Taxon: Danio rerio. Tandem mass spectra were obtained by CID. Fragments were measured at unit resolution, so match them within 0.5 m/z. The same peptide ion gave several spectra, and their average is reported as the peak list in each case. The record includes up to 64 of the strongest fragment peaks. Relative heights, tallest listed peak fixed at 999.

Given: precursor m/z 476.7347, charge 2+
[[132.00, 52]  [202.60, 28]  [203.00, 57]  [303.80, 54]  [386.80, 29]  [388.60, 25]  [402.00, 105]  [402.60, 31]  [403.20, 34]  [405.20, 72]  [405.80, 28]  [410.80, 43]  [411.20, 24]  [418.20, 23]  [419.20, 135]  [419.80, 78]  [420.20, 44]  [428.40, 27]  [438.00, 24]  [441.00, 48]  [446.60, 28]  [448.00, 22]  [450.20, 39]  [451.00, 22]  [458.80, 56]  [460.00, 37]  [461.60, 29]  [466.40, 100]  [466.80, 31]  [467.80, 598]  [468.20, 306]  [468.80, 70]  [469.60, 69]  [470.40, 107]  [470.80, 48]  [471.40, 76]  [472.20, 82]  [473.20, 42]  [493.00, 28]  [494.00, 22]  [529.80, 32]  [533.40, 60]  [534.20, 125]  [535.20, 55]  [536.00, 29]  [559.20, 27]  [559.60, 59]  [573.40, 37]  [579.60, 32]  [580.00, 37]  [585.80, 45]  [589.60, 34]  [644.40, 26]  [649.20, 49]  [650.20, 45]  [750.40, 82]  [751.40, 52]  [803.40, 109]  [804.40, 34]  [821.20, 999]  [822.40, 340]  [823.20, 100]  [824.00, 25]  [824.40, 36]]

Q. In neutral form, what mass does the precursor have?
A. 951.455 Da, obtained as 2 × (m/z − 1.00728).

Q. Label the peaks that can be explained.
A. 821.20 [b8], 467.80 [precursor-H2O^2], 419.20 [y4], 534.20 [b5], 803.40 [b8-H2O], 750.40 [b7], 405.20 [b4], 203.00 [y2], 535.20 [b5 iso1], 751.40 [b7 iso1], 132.00 [y1], 649.20 [b6], 804.40 [b8-H2O iso1]

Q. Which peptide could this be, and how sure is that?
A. LFGSEDTAL (99%)

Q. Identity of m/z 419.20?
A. You are looking at y4 at m/z 419.20, which corresponds to the last 4 residues (DTAL), charge 1+.